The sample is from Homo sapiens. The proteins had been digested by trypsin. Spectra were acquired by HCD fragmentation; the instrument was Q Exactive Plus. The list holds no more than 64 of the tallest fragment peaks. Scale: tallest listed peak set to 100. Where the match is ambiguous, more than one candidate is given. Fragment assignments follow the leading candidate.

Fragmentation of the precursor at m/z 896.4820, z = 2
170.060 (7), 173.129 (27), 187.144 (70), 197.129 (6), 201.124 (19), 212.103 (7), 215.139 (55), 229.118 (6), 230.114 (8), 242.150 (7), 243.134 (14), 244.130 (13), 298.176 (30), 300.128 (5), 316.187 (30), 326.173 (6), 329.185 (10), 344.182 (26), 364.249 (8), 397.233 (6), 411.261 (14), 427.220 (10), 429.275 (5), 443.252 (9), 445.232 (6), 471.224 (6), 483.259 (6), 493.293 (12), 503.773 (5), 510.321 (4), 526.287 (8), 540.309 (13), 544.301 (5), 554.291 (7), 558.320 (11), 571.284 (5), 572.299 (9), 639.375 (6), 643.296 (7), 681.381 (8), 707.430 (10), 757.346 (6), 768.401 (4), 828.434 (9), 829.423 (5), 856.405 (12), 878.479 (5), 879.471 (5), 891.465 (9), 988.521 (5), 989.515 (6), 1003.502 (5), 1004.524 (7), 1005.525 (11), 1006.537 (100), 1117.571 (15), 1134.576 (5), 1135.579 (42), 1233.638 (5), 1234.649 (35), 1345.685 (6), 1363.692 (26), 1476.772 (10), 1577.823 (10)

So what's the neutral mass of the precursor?
Subtract 1.00728 from the m/z and multiply the result by 2: 1790.949 Da.

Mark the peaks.
364.249	y(3)
493.293	y(4)
707.430	y(6)
1006.537	y(9)
503.773	y(9)^2+
1135.579	y(10)
1234.649	y(11)
1363.692	y(12)
1476.772	y(13)
1577.823	y(14)
215.139	b(2)
316.187	b(3)
429.275	b(4)
558.320	b(5)
891.465	y(8)-H2O
988.521	y(9)-H2O
989.515	y(9)-NH3
1117.571	y(10)-H2O
1345.685	y(12)-H2O
197.129	b(2)-H2O
298.176	b(3)-H2O
411.261	b(4)-H2O
540.309	b(5)-H2O
639.375	b(6)-H2O
187.144	a(2)
201.124	EV-CO internal
229.118	EV internal
243.134	LE internal
326.173	VEP internal
344.182	TLE internal
443.252	TLEV internal
643.296	PSDTIE internal

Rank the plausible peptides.
TITLEVEPSDTIENVK[+4.0251]
P(correct): 0.99
Alternative assignments: none

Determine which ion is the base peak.
m/z 1006.537 is labelled y(9), which refers to the last 9 residues (PSDTIENVK), charge 1+.

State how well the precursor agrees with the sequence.
The computed m/z is 896.4798; the error is therefore +2.4 ppm.